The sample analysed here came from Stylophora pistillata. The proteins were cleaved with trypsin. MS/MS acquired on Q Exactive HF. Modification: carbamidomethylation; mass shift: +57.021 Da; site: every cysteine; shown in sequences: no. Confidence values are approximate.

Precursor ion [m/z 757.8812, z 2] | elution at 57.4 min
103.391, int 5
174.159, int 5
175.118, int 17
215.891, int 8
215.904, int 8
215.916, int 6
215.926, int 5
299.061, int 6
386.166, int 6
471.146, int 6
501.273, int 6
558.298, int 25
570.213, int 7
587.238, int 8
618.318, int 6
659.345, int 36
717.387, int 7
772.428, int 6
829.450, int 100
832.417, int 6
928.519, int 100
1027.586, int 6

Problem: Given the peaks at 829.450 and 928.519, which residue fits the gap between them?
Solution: Peak-to-peak difference 99.069; matches valine (V), residue mass 99.068.

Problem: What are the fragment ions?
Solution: {"y1": 175.118, "y4": 501.273, "y5": 558.298, "y6": 659.345, "y7": 772.428, "y8": 829.450, "y9": 928.519, "y10": 1027.586, "b6": 587.238, "b5-NH3": 471.146, "b6-NH3": 570.213}

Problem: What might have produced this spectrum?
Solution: DSNGNVVGLTGPTQR [0.99]

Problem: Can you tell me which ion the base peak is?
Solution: Ion: y9. m/z: 928.519. Corresponds to the last 9 residues (VGLTGPTQR), charge 1+.